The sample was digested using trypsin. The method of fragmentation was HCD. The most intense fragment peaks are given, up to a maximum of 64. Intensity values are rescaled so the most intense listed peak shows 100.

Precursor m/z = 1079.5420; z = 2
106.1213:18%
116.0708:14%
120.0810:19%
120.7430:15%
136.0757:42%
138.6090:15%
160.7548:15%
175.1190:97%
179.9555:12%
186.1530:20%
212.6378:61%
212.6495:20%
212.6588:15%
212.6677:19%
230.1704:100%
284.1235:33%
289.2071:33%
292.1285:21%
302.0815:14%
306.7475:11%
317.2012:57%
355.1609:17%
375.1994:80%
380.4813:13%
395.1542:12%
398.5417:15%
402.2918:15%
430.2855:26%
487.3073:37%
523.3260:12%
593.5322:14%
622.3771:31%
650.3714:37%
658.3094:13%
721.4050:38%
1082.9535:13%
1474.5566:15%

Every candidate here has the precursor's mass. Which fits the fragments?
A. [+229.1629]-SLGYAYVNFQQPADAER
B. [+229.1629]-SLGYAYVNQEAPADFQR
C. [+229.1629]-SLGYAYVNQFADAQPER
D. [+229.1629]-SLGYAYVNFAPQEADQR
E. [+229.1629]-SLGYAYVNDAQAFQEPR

(A)

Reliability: 99%
Peak labels: immonium F (120.08), immonium Y (136.08), y1 (175.12), intact tag (230.17), int(PAD) (284.12), a1 (289.21), int(GYA) (292.13), b1 (317.20), int(PADA) (355.16), y3 (375.20), a2 (402.29), b2 (430.29), b3 (487.31), a4 (622.38), b4 (650.37), y6 (658.31), b5 (721.41)